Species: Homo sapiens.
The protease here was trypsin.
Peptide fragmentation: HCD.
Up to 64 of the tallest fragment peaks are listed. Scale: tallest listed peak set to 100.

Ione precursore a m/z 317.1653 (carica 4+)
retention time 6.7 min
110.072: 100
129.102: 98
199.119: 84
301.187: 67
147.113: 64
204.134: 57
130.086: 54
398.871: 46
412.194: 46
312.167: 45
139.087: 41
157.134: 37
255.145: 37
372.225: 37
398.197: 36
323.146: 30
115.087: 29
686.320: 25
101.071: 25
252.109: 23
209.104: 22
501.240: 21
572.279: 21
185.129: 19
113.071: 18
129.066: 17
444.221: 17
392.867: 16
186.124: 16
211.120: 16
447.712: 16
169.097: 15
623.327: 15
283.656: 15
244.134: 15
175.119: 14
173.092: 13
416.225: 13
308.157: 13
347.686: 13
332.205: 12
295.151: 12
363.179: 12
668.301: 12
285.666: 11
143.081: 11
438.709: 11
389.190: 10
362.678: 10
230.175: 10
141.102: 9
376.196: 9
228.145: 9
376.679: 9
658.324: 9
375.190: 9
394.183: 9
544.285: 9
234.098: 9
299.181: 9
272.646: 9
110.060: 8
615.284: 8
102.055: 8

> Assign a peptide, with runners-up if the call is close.
1. AARSEGAGGHAPGK, confident

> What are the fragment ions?
internal GA-CO (101.071), immonium E (102.055), immonium H (110.072), a2 (115.087), internal GA (129.066), y1-H2O (129.102), y1-NH3 (130.086), internal AP-CO (141.102), b2 (143.081), y1 (147.113), internal AP (169.097), y2-H2O (186.124), y2 (204.134), internal HA (209.104), internal AR (228.145), internal GGH (252.109), y5++ (255.145), y6++ (283.656), b3 (299.181), y3 (301.187), y7++ (312.167), internal AGGH (323.146), y8++ (347.686), internal GHAP (363.179), y4 (372.225), y12+++ (375.190), y9++ (376.196), y13+++ (398.871), b10-H2O++ (438.709), internal ARSE (444.221), b10++ (447.712), a6 (544.285), b6 (572.279), y7 (623.327)

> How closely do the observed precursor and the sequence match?
The calculated value is m/z 317.1641, and the resulting error is +3.8 ppm.